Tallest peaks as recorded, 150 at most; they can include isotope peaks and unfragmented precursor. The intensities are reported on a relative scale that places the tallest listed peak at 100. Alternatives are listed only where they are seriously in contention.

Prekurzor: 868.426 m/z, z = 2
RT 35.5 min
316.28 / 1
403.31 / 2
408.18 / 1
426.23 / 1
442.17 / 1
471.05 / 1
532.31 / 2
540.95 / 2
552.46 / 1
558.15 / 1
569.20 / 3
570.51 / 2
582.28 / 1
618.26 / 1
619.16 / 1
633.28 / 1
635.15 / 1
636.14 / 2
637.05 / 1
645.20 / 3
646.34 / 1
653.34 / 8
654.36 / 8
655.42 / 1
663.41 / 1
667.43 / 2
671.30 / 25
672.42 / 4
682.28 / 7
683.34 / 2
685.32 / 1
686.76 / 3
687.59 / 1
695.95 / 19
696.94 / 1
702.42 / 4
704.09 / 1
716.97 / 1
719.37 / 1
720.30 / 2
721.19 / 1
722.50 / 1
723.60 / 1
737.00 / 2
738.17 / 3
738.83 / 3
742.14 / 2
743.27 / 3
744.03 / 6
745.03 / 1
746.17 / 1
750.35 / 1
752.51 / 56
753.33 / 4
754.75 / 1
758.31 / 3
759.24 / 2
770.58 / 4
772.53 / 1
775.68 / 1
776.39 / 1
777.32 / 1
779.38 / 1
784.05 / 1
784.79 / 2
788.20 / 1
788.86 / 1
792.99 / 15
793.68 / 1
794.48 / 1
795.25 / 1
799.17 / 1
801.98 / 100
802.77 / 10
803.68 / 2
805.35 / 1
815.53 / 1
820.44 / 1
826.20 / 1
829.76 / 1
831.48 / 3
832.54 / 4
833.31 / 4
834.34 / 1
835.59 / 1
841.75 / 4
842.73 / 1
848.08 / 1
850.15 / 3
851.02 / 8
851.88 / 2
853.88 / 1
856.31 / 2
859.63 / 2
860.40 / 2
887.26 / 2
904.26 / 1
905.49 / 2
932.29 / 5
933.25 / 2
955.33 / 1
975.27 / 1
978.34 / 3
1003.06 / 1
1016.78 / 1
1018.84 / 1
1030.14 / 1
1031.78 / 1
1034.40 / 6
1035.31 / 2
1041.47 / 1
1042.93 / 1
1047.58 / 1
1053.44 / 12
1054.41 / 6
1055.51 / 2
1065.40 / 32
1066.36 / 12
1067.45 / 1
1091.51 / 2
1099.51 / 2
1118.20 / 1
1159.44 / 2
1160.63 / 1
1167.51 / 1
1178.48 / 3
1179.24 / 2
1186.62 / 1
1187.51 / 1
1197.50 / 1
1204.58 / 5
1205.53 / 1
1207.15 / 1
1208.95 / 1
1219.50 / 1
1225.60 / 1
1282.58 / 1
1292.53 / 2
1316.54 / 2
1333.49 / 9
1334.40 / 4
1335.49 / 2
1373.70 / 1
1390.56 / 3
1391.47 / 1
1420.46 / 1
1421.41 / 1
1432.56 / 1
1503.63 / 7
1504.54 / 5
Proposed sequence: TLTQNISM(+15.99)EGLEGLVD - secure
Modified residues: oxidation on M8 | Share of listed intensity explained: 26% | Bonds covered: 9 of 15 | Neutral mass: 1734.837 Da | Stretches of unproven order: T1-N5, L14-D16
Marked peaks:
532.31: y5
645.20: y6
702.42: y7
831.48: y8
978.34: y9
1065.40: y10
1178.48: y11
671.30: b6
758.31: b7
905.49: b8
1034.40: b9
1204.58: b11
1333.49: b12
1390.56: b13
653.34: b6-H2O
654.36: b6-NH3
1316.54: b12-NH3
646.34: y6 13C
655.42: b6-NH3 13C
672.42: b6 13C
759.24: b7 13C
1035.31: b9 13C
1066.36: y10 13C
1205.53: b11 13C
1334.40: b12 13C
1391.47: b13 13C

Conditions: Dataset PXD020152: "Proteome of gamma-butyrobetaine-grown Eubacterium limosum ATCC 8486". Organism of origin: Eubacterium limosum. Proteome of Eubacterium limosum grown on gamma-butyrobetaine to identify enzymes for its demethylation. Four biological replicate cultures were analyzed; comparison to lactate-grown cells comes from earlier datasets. The proteins had been digested by trypsin. The data come from Orbitrap Fusion. Fragment masses are of low resolution, good to about 0.5 m/z.